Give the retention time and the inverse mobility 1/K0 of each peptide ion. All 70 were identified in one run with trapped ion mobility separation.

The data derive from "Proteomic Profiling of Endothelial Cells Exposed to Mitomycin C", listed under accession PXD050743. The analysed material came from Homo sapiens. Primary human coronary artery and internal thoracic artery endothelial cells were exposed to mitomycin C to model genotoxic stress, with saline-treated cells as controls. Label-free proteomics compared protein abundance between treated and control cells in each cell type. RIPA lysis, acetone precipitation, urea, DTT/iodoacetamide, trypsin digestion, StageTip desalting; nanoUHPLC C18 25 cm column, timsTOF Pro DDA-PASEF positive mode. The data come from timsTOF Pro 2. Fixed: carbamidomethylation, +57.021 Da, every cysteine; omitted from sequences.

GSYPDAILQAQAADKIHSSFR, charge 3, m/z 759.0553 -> 1/K0 0.979, RT 35.0 min
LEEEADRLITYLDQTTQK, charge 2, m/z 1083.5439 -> 1/K0 1.232, RT 48.3 min
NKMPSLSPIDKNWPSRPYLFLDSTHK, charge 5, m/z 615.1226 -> 1/K0 0.876, RT 44.9 min
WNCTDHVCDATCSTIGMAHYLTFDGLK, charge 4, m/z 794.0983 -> 1/K0 1.018, RT 49.8 min
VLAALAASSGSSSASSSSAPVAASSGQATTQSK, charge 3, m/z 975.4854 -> 1/K0 1.180, RT 24.3 min
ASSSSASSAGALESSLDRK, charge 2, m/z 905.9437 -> 1/K0 1.197, RT 17.0 min
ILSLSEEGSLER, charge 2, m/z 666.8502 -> 1/K0 0.944, RT 29.3 min
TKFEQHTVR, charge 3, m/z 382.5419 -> 1/K0 0.711, RT 6.4 min
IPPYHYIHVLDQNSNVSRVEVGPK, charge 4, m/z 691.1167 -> 1/K0 0.957, RT 32.6 min
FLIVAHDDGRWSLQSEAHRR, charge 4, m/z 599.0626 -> 1/K0 0.861, RT 27.0 min
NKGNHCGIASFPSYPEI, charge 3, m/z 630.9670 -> 1/K0 0.816, RT 38.0 min
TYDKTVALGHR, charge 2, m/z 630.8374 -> 1/K0 0.936, RT 9.0 min
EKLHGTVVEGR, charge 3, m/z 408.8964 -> 1/K0 0.736, RT 7.4 min
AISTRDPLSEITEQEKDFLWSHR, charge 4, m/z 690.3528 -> 1/K0 0.893, RT 50.8 min
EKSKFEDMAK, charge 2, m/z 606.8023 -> 1/K0 0.917, RT 8.1 min
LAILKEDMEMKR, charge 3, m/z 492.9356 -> 1/K0 0.781, RT 23.2 min
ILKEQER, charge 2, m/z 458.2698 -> 1/K0 0.815, RT 6.0 min
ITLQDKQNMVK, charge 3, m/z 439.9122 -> 1/K0 0.746, RT 13.9 min
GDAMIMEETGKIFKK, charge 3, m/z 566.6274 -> 1/K0 0.816, RT 32.7 min
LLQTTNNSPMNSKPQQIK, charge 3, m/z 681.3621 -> 1/K0 0.870, RT 16.8 min
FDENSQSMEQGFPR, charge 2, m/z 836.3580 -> 1/K0 1.032, RT 23.2 min
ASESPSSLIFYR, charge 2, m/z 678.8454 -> 1/K0 0.961, RT 37.5 min
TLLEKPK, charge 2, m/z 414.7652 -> 1/K0 0.783, RT 9.4 min
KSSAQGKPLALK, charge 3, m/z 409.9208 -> 1/K0 0.795, RT 7.9 min
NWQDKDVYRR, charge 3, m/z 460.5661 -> 1/K0 0.745, RT 9.6 min
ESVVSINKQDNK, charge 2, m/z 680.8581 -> 1/K0 0.968, RT 9.6 min
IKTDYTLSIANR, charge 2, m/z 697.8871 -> 1/K0 0.998, RT 23.3 min
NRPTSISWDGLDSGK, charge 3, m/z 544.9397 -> 1/K0 0.823, RT 25.7 min
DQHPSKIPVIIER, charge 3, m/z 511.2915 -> 1/K0 0.775, RT 22.5 min
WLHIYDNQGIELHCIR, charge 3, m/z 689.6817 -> 1/K0 0.962, RT 38.6 min
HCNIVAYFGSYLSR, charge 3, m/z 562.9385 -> 1/K0 0.843, RT 49.6 min
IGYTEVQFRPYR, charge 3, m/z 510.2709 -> 1/K0 0.844, RT 27.8 min
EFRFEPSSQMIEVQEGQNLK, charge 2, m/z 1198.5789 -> 1/K0 1.238, RT 39.6 min
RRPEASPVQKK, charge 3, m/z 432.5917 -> 1/K0 0.763, RT 5.2 min
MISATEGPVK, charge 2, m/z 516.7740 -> 1/K0 0.824, RT 14.5 min
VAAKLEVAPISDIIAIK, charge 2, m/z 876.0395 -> 1/K0 1.140, RT 52.9 min
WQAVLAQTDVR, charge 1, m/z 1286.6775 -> 1/K0 1.540, RT 28.3 min
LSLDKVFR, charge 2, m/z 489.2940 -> 1/K0 0.861, RT 29.4 min
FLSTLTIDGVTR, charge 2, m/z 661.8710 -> 1/K0 0.953, RT 41.8 min
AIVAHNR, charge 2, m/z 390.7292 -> 1/K0 0.764, RT 5.2 min
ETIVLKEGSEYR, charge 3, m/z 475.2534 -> 1/K0 0.786, RT 16.6 min
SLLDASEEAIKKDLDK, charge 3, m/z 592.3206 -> 1/K0 0.844, RT 41.7 min
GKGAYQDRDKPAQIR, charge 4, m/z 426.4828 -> 1/K0 0.754, RT 6.7 min
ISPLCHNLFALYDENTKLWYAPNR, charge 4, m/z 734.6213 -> 1/K0 0.930, RT 55.1 min
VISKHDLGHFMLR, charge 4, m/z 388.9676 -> 1/K0 0.755, RT 22.8 min
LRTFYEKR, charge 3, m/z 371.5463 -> 1/K0 0.720, RT 9.2 min
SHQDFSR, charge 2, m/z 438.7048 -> 1/K0 0.790, RT 5.4 min
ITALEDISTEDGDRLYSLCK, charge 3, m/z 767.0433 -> 1/K0 0.939, RT 41.3 min
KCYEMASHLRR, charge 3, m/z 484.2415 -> 1/K0 0.797, RT 7.9 min
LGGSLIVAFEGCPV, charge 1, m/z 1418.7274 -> 1/K0 1.549, RT 58.3 min
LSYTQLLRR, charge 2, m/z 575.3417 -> 1/K0 0.913, RT 27.2 min
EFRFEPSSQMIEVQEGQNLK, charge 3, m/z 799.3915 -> 1/K0 1.016, RT 39.6 min
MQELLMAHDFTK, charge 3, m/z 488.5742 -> 1/K0 0.800, RT 32.0 min
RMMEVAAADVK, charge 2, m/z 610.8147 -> 1/K0 0.926, RT 15.2 min
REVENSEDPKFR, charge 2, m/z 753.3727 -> 1/K0 0.974, RT 7.9 min
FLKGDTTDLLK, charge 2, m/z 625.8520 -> 1/K0 0.946, RT 26.3 min
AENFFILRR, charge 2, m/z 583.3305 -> 1/K0 0.906, RT 32.6 min
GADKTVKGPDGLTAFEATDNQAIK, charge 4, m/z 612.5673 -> 1/K0 0.918, RT 28.2 min
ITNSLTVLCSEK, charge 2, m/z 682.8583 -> 1/K0 0.968, RT 27.4 min
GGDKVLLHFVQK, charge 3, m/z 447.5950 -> 1/K0 0.749, RT 23.8 min
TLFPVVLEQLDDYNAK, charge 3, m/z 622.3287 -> 1/K0 0.917, RT 59.4 min
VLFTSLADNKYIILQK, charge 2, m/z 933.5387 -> 1/K0 1.248, RT 49.6 min
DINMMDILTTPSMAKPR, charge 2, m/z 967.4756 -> 1/K0 1.217, RT 44.1 min
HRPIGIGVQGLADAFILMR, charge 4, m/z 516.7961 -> 1/K0 0.845, RT 57.1 min
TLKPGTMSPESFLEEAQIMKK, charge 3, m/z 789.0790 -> 1/K0 1.026, RT 48.4 min
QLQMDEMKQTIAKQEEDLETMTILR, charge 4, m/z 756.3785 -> 1/K0 0.953, RT 55.5 min
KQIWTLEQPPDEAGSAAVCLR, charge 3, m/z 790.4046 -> 1/K0 0.922, RT 39.0 min
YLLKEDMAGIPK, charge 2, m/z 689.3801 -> 1/K0 1.000, RT 28.9 min
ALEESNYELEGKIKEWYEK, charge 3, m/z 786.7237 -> 1/K0 0.992, RT 36.3 min
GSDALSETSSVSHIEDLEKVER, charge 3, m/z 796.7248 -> 1/K0 1.019, RT 32.0 min